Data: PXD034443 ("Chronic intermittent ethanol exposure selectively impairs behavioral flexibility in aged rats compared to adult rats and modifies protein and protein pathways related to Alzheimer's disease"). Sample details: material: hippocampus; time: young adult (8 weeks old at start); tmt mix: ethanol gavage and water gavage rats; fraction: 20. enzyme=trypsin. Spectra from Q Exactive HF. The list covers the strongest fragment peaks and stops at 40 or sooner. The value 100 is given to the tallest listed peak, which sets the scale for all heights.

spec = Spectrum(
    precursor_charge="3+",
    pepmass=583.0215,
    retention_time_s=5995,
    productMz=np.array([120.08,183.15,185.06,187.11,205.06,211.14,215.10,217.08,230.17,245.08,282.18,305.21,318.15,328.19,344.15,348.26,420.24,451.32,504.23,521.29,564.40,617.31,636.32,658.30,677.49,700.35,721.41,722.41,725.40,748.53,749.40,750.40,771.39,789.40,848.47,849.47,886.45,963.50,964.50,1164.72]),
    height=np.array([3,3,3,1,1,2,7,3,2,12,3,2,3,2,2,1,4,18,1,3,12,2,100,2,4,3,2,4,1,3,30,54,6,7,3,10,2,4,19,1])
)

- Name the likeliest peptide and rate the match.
  M(+15.99)GLWITAPIALLK(+304.21) [almost certain, 99%]

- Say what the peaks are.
  y1 451.32
y2 564.40
b7 789.40
b7-18 771.39
y3 677.49
b3 318.15
y4 748.53
b6-18 700.35
b8 886.45
b5 617.31
whole tag 305.21
b4 504.23
b2 205.06
b7-64 725.40

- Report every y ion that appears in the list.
  y1, y2, y3 and y4.